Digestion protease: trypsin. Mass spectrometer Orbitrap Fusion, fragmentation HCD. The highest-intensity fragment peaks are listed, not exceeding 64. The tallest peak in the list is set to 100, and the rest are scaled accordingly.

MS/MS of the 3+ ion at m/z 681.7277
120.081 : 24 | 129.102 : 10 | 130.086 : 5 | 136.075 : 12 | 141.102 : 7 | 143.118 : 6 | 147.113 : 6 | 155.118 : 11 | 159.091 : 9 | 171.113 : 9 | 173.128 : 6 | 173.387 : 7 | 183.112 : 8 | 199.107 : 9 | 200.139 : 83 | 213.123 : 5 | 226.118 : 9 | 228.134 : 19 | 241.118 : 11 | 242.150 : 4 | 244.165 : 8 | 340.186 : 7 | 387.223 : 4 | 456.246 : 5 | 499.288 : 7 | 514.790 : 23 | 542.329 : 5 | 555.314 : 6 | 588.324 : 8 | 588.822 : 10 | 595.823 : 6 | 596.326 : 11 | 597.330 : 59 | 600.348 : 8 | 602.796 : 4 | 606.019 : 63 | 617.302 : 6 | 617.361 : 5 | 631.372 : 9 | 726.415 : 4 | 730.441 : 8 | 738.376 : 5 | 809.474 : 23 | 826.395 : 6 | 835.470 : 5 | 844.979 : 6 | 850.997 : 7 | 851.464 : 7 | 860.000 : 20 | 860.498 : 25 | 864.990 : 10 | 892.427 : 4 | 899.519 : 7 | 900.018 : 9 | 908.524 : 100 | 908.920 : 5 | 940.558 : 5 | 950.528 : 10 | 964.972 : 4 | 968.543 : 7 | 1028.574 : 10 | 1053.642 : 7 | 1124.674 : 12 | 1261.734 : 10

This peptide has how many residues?
The peptide is 20 residues long.

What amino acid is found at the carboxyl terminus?
K, lysine.

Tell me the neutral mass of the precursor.
2042.161 Da, which is the difference m/z − 1.00728 multiplied by 3.

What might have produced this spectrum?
{"NIPTGTVVHAIELRPLGGAK": 0.99}

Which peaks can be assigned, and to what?
147.113 [y1], 542.329 [y6], 940.558 [y9], 1053.642 [y10], 1124.674 [y11], 1261.734 [y12], 631.372 [y12^2], 730.441 [y14^2], 809.474 [y16^2], 860.000 [y17^2], 908.524 [y18^2], 606.019 [y18^3], 228.134 [b2], 129.102 [y1-H2O], 130.086 [y1-NH3], 850.997 [y17-H2O^2], 899.519 [y18-H2O^2], 900.018 [y18-NH3^2], 200.139 [a2], 143.118 [internal LG-CO], 171.113 [internal LG], 199.107 [internal PT], 456.246 [internal PTGTV], 555.314 [internal PTGTVV], 860.498 [y17^2 isotope]